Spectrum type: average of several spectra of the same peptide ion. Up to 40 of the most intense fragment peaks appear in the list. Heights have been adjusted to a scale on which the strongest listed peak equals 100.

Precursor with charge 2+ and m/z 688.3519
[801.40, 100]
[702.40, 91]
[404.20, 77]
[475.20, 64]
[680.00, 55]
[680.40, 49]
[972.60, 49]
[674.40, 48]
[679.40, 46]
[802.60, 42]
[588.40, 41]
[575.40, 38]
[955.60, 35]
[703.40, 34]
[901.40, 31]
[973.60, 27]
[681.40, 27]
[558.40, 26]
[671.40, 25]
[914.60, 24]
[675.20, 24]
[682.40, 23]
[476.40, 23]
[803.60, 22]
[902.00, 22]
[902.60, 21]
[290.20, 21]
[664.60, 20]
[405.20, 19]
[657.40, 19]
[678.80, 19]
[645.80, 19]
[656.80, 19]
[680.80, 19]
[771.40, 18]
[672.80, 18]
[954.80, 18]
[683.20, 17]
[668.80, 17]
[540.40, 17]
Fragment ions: 290.20: y2, 404.20: y3, 475.20: y4, 588.40: y5, 702.40: y6, 801.40: y7, 914.60: y8, 575.40: b5, 674.40: b6, 901.40: b8, 972.60: b9, 558.40: b5-NH3, 657.40: b6-NH3, 771.40: b7-NH3, 679.40: prec-H2O++, 405.20: y3 13C, 476.40: y4 13C, 703.40: y6 13C, 802.60: y7 13C, 973.60: b9 13C
Leading candidate: AFDQIVNLANDR (prob. 0.99)
Modified residues: none; Monoisotopic mass: 1374.6892 Da; Explained intensity: 63%

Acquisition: The sample derives from Danio rerio. Fragmentation was carried out by CID. Fragment tolerance: 0.5 m/z.